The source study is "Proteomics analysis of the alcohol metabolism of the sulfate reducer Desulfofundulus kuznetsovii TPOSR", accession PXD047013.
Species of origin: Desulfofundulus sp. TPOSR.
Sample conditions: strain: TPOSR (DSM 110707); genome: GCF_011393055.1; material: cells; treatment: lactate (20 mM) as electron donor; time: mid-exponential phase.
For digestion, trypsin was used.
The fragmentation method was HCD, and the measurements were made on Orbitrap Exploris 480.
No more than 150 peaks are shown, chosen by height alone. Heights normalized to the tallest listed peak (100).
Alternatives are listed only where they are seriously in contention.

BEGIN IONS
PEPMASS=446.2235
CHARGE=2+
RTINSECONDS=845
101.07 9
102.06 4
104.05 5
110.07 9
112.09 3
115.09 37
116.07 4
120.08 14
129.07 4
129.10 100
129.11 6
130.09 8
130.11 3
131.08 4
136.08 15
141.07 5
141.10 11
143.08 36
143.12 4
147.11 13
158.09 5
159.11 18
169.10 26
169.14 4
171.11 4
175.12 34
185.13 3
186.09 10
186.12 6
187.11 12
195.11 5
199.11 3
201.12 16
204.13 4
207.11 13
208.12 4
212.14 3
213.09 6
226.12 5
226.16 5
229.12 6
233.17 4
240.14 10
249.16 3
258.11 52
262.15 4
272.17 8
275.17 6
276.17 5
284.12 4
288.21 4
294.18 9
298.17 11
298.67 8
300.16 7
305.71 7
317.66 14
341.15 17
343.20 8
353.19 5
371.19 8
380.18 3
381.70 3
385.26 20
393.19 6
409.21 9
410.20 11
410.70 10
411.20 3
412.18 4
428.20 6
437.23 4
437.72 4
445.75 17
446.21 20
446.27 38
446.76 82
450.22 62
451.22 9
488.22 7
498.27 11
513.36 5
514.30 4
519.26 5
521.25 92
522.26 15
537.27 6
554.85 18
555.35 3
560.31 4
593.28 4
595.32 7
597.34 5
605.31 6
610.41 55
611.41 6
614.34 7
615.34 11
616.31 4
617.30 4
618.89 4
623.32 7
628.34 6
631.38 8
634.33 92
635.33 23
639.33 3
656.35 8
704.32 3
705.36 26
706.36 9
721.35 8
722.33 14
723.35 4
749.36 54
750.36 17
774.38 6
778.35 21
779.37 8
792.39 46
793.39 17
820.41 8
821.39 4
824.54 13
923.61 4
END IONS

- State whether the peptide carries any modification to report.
  No, nothing to report.

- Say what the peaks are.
  175.12: y1
393.19: y3
450.22: y4
521.25: y5
749.36: y7
820.41: y8
143.08: b2
258.11: b3
371.19: b4
158.09: y1-NH3
617.30: y6-NH3
353.19: b4-H2O
115.09: a2
343.20: a4
300.16: int(ADL)
104.05: immonium M
112.09: immonium R-NH3
129.11: immonium R
451.22: y4+i
522.26: y5+i
750.36: y7+i

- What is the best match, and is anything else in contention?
  AADLAGSMR - confident

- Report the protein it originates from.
  Hydrogenase iron-sulfur subunit (GFC01_12505, A0A6N7ISM8, Desulfofundulus thermobenzoicus), residues 20 to 28.

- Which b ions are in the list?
  b2, b3 and b4.